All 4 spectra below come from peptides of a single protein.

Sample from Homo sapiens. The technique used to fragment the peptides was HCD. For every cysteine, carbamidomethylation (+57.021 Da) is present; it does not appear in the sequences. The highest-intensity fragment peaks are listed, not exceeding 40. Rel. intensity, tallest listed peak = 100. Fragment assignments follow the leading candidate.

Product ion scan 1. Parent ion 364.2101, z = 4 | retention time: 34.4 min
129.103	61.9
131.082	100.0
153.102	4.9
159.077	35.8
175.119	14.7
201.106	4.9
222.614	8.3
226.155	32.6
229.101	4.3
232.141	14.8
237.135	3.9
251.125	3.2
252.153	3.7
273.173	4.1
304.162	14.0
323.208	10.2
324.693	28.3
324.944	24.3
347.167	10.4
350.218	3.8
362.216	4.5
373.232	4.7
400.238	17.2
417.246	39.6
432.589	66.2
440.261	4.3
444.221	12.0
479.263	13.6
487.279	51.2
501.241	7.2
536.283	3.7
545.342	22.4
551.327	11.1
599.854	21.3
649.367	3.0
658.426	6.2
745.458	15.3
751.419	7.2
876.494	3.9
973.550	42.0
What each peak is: a2 at 131.082; b2 at 159.077; y1 at 175.119; int(PM-CO) at 201.106; int(PK) at 226.155; int(PM) at 229.101; y4²⁺ at 273.173; y2 at 304.162; int(PPK) at 323.208; y11⁴⁺ at 324.693; y11⁴⁺ isotope at 324.944; y6²⁺ at 373.232; y10³⁺ at 400.238; y3 at 417.246; y11³⁺ at 432.589; y8²⁺ at 487.279; y4 at 545.342; y9²⁺ at 551.327; y10²⁺ at 599.854; y5 at 658.426; y6 at 745.458; y7 at 876.494; y8 at 973.550
Call: SAPPKPMSLKIER, probability 99%

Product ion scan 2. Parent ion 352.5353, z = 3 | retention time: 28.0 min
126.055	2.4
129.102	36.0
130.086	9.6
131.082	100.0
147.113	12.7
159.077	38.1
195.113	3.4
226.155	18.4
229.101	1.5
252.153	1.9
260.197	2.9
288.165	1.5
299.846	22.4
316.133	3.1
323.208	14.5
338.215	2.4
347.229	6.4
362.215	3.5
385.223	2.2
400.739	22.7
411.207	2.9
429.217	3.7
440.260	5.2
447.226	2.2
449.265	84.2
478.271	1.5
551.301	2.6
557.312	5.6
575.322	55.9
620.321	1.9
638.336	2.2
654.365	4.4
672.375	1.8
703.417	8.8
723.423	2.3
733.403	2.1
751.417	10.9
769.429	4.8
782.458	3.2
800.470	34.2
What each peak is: y1-H2O at 129.102; y1-NH3 at 130.086; a2 at 131.082; y1 at 147.113; b2 at 159.077; int(PP) at 195.113; int(PK) at 226.155; int(PM) at 229.101; y2 at 260.197; y5²⁺ at 288.165; y8³⁺ at 299.846; int(PMS) at 316.133; int(PPK) at 323.208; y3 at 347.229; y7²⁺ at 400.739; int(PMSL) at 429.217; y8-H2O²⁺ at 440.260; y8²⁺ at 449.265; y4 at 478.271; int(PPKPM) at 551.301; y5-H2O at 557.312; y5 at 575.322; int(PPKPMS) at 638.336; int(PKPMSL) at 654.365; y6 at 703.417; y7-H2O at 782.458; y7 at 800.470
Call: SAPPKPMSLK, probability 99%

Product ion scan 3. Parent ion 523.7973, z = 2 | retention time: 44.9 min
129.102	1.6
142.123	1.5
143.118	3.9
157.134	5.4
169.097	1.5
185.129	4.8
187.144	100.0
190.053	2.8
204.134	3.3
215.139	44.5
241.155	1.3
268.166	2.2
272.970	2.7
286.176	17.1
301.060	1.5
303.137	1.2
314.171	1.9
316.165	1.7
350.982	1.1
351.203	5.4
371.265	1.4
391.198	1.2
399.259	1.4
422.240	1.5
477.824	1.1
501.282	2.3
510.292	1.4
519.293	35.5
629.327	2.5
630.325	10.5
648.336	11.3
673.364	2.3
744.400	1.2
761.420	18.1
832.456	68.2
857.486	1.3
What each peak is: y1-H2O at 129.102; int(LA-CO) at 157.134; int(PA) at 169.097; int(LA) at 185.129; a2 at 187.144; y2 at 204.134; b2 at 215.139; b3-H2O at 268.166; b3 at 286.176; int(ALE) at 314.171; int(PAF) at 316.165; y3 at 351.203; a4 at 371.265; b4 at 399.259; y4 at 422.240; b5-H2O at 510.292; y5 at 519.293; y6-H2O at 630.325; y6 at 648.336; y7-NH3 at 744.400; y7 at 761.420; y8 at 832.456
Call: TLALEPAFGK, probability 99%

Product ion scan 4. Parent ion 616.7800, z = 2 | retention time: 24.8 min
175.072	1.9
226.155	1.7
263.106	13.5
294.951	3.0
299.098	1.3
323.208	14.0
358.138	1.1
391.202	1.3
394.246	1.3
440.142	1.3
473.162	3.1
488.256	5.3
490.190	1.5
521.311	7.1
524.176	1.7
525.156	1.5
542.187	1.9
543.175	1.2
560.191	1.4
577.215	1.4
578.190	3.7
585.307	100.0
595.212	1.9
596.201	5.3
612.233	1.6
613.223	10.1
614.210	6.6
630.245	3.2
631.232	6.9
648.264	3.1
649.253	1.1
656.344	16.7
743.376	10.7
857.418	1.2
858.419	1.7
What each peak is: b2 at 175.072; int(PK) at 226.155; y2 at 263.106; int(PPK) at 323.208; b4-H2O at 358.138; y3 at 391.202; int(APPK) at 394.246; b5-NH3 at 473.162; y4 at 488.256; b5 at 490.190; y5-CH4SO at 521.311; b6-NH3 at 560.191; y5 at 585.307; b7-H2O at 630.245; b7-NH3 at 631.232; b7 at 648.264; y6 at 656.344; y7 at 743.376; y8 at 857.418
Call: SSSNNSAPPKPM(ox), probability 99%

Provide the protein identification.
T-complex protein 10A homolog 1 (TCP10L, Q8TDR4).

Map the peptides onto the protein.
TLALEPAFGK (119-128), SSSNNSAPPKPM (157-168), SAPPKPMSLK (162-171), SAPPKPMSLKIER (162-174).

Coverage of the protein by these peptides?
They cover 28 of 215 residues (13%).